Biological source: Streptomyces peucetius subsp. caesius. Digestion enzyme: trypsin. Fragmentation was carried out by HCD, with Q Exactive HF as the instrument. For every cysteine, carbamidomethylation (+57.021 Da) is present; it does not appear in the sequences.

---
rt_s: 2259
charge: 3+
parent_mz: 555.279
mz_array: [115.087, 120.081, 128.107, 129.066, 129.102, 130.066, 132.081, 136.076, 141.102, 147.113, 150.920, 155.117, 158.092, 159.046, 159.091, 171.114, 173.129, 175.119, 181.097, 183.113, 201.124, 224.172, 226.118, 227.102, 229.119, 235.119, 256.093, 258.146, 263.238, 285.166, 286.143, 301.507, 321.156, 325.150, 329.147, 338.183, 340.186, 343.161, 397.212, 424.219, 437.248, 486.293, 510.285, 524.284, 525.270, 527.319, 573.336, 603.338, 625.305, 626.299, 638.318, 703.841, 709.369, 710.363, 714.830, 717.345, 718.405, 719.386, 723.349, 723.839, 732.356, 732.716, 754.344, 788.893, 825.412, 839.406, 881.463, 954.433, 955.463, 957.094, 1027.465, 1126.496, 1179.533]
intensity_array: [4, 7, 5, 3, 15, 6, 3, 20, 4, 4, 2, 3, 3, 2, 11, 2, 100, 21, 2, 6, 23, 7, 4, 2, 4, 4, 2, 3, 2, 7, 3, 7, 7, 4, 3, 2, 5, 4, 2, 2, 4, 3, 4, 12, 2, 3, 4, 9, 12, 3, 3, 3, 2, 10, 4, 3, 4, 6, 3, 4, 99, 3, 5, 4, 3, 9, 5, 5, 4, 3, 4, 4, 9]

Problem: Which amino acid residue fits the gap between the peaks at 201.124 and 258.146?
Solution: Measured gap 57.022 versus residue mass 57.021: a match to glycine (G).

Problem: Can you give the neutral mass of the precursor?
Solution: The neutral mass is 1662.815 Da, from (m/z − 1.00728) × 3.

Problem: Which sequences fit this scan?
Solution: SLGARPQDEWSVYR
Probability: 0.99
Not ruled out: -

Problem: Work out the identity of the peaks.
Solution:
- internal-GA, 129.066
- Y immonium, 136.076
- y1-NH3, 158.092
- W immonium, 159.091
- internal-LG, 171.114
- a2, 173.129
- y1, 175.119
- b2-H2O, 183.113
- b2, 201.124
- internal-PQ, 226.118
- b3, 258.146
- internal-GAR, 285.166
- y2-NH3, 321.156
- y2, 338.183
- y3, 437.248
- y4, 524.284
- y11 2+, 703.841
- y5, 710.363
- y12-H2O 2+, 723.349
- y12-NH3 2+, 723.839
- y12 2+, 732.356
- y13 2+, 788.893
- y6, 839.406
- y7, 954.433

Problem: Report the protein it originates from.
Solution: GNAT family N-acetyltransferase (OGH68_16565, A0ABY6I7G1), residues 132 to 145.